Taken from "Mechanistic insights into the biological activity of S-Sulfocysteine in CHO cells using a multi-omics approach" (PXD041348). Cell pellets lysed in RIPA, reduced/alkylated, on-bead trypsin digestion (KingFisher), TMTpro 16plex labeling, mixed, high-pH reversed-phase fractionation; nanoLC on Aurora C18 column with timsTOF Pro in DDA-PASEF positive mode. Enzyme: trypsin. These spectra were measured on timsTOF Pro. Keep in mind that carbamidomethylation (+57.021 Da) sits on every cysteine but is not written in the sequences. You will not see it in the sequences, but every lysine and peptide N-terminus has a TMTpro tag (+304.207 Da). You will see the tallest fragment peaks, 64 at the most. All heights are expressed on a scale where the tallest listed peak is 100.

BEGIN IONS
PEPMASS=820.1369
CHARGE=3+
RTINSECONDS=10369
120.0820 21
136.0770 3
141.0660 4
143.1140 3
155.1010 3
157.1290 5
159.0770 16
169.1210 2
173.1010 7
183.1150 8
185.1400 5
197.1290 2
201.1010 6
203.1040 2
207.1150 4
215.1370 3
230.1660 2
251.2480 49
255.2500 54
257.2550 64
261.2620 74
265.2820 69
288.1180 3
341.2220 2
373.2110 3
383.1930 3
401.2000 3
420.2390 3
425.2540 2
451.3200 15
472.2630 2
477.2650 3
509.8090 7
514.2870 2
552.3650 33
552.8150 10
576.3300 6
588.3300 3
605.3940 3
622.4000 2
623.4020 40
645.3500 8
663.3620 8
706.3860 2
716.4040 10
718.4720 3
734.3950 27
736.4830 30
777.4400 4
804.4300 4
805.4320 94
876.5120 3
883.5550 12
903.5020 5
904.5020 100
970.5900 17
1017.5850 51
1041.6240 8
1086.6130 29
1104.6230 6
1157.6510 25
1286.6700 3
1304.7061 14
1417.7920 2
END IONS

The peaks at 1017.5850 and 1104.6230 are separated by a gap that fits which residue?
The observed gap, 87.0380, agrees with the residue mass of serine (S), 87.0320.

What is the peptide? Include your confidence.
1. DGVSAAVISAELASFLATK [0.99]

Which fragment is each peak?
mz,ion
120.0820,imm F
141.0660,int SA-H2O
159.0770,int SA
288.1180,int SAE
401.2000,int ISAE
420.2390,b_1
451.3200,y_1
477.2650,b_2
552.3650,y_2
576.3300,b_3
605.3940,y_3-H2O
623.4020,y_3
645.3500,b_4-H2O
663.3620,b_4
718.4720,y_4-H2O
734.3950,b_5
736.4830,y_4
777.4400,a_6
805.4320,b_6
876.5120,a_7
883.5550,y_5
904.5020,b_7
970.5900,y_6
1017.5850,b_8
1041.6240,y_7
1086.6130,b_9-H2O
1104.6230,b_9
1157.6510,b_10-H2O
1286.6700,b_11-H2O
1304.7061,b_11
1417.7920,b_12

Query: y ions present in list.
y1, y2, y3, y4, y5, y6 and y7.

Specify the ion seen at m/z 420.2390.
The peak at m/z 420.2390 comes from b_1, that is, the first residue (D), charge 1+.

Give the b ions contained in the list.
b1, b2, b3, b4, b5, b6, b7, b8, b9, b11 and b12.